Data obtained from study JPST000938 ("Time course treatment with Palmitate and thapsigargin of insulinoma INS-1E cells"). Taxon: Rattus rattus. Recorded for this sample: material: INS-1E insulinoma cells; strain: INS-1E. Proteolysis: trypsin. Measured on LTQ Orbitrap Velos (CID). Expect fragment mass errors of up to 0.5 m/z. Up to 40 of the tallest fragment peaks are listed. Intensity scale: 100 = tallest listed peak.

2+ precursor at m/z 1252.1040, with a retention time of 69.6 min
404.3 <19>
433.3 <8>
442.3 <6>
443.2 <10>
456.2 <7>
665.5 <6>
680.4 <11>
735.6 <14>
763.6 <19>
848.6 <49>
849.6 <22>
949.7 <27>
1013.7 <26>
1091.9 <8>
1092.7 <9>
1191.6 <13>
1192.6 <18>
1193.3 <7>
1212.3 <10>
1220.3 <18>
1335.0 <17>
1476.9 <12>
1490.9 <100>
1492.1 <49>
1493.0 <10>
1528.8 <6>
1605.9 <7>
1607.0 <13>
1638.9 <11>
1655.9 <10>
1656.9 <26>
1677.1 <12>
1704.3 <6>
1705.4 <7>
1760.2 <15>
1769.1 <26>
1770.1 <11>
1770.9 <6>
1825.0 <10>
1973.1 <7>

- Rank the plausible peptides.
  (itraq8)-VM(ox)EM(ox)ADGIEVEDLPQFTSR
P(correct): 0.99
Competing matches: none

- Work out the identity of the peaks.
  b1	404.3
b3	680.4
y6	735.6
y7	848.6
y7+i	849.6
b6	1013.7
y9	1092.7
y10	1191.6
y13	1490.9
y13+i	1492.1
y14	1605.9
b12	1655.9
y15	1677.1
b13	1769.1
b13+i	1770.1